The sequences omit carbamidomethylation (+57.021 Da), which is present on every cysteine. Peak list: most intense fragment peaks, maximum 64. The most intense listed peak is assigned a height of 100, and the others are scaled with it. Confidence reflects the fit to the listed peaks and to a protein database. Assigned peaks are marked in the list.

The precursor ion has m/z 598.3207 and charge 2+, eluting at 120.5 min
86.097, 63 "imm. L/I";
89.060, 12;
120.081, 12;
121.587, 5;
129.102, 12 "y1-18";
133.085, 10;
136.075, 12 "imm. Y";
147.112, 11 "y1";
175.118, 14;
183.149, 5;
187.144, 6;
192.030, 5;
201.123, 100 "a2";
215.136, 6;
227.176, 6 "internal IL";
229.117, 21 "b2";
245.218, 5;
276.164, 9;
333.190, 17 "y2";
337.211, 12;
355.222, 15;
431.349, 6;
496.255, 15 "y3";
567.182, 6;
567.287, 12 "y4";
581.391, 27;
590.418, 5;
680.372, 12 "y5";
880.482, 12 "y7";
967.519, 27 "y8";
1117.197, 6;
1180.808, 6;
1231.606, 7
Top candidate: DLSSILAYWK
Match confidence: near certain
Modifications: none | Error: -1.4 ppm | Cleavages seen: 7 of 9 | Order not fixed by the main ion series: D1-L2, S4-I5

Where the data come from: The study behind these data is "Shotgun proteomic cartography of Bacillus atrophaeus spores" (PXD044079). Species sampled: Bacillus atrophaeus ATCC 9372. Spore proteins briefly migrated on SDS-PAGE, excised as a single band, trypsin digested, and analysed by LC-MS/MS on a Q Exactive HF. Recorded for this sample: strain: ATCC 9372; material: spores; extract: SDS-PAGE single band, trypsin digest. Proteins were cut into peptides with trypsin. Instrument = Q Exactive HF.